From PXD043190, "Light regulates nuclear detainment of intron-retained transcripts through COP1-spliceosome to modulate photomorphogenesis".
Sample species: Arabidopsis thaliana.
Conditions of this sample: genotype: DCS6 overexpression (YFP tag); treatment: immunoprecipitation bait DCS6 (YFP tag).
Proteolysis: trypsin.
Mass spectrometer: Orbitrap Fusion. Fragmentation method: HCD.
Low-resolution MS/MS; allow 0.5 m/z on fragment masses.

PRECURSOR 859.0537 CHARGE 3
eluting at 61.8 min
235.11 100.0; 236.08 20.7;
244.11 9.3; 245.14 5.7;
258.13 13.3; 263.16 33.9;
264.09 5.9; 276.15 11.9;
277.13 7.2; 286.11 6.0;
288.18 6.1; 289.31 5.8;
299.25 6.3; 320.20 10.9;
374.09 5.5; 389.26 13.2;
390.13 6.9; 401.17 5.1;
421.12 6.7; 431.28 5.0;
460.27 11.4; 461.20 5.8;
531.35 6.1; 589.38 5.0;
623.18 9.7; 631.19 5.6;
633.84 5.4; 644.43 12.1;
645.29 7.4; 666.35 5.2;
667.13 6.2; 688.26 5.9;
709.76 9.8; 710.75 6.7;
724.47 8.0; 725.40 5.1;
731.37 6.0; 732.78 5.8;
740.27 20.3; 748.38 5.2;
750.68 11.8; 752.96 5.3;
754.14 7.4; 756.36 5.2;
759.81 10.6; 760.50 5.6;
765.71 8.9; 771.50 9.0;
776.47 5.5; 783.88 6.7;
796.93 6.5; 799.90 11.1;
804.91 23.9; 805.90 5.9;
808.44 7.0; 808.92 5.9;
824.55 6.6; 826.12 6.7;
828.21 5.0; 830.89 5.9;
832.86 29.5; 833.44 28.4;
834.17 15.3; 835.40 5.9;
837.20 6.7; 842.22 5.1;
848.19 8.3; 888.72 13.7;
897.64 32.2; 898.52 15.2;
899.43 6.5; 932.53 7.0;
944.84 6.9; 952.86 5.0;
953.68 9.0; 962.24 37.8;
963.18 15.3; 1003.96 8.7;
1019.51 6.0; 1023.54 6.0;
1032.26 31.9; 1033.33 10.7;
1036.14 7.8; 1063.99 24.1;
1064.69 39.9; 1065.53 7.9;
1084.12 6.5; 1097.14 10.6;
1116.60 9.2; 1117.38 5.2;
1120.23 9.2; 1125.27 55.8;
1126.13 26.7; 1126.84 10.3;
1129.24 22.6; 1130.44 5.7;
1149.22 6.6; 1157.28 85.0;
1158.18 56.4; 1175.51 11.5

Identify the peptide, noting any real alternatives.
YVGEGM(ox)EEGEFSEAREDLAALEK
Conf.: very high

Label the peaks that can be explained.
235.11 = a2, 1157.28 = y21^2, 962.24 = y17^2, 263.16 = b2, 897.64 = y16^2, 832.86 = y15^2, 1063.99 = y19^2, 740.27 = y13^2, 258.13 = y2-H2O, 389.26 = y3, 644.43 = y6, 276.15 = y2, 460.27 = y4, 320.20 = b3, 709.76 = y19^3, 623.18 = y11^2 or b11^2, 531.35 = y5

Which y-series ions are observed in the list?
y2, y3, y4, y5, y6, y13, y15, y16, y17, y19 and y21.

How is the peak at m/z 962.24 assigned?
The ion y17^2 accounts for m/z 962.24: the last 17 residues (EEGEFSEAREDLAALEK), charge 2+.

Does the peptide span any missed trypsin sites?
Cleavage did not occur after R15; the total is 1.